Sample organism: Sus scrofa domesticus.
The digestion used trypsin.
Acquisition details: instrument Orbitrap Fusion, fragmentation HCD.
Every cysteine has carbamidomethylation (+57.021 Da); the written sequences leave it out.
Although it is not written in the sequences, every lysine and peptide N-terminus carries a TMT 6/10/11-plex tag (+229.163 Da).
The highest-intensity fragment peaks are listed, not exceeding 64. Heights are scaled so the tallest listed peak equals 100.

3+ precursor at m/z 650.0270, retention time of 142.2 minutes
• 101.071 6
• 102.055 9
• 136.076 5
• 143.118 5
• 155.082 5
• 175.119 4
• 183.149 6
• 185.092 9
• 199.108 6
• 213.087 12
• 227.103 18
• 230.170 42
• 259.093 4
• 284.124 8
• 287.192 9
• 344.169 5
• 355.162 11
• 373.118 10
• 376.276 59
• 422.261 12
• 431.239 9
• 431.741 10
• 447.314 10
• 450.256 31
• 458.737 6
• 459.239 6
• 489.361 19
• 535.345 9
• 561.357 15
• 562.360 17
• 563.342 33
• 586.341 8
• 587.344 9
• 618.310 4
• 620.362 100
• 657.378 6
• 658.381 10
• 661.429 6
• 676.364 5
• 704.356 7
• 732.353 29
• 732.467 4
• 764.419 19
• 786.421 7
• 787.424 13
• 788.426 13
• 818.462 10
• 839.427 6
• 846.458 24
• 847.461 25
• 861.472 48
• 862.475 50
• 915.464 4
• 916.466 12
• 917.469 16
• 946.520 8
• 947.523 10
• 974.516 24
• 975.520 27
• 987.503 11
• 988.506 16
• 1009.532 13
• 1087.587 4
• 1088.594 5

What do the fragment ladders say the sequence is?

Neutral precursor mass: 1947.059 Da, from m/z 650.0270 at charge 3+.

In the y series, reading runs from the C-terminus and begins at water plus a proton (19.018):
y1 376.276: +357.258 = K(+229.16)
y2 489.361: +113.085 = L/I
y4 764.419: +275.058 = tentatively C(+57.02) + D, order unknown
y5 861.472: +97.053 = P
Subtract the last y ion from the whole peptide (MH+): 1086.59 = a gap, not read here

b ions read from the N-terminal end; the starting point is a proton (1.007):
b1 287.192: +286.185 = G with the terminal +229.16
b2 450.256: +163.064 = Y
b3 563.342: +113.086 = L/I
b4 620.362: +57.020 = G
b6 846.458: +226.096 = tentatively E + P, order unknown
b7 974.516: +128.058 = Q

Given the precursor mass, the b ion at 974.516 and the y ion at 861.472 break bonds that are 113.09 apart: L/I

Reading, N- to C-terminus: GYLG(226.096 Da)QLP(275.058 Da)LK (unresolved stretches are given as masses). Leu and Ile weigh the same, so both are written L.

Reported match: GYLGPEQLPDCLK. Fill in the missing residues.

226.096: PE, 226.095 by calculation
275.058: DC[+57.0215], 275.058 by calculation
Its calculated mass is 1947.054 Da, and the precursor gives 1947.059.

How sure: 99%
Ion assignments:
376.276  y1
489.361  y2
764.419  y4
861.472  y5
431.239  y5(2+)
287.192  b1
450.256  b2
563.342  b3
620.362  b4
846.458  b6
974.516  b7
422.261  a2
535.345  a3
818.462  a6
946.520  a7
155.082  int GP
185.092  int PD-28
199.108  int PE-28
213.087  int PD
227.103  int PE
284.124  int GPE
355.162  int PEQ
373.118  int PDC
101.071  imm. Q
102.055  imm. E
136.076  imm. Y
230.170  tag ion
431.741  y5(2+) iso1
847.461  b6 iso1
862.475  y5 iso1
975.520  b7 iso1
Apparently also in the isolation window: LQDAEEAVEAVNAK, charge 3, m/z 649.03; its peaks: y2 447.314, y3 561.357, b3 586.341, b4 657.378, b5 786.421, b6 915.464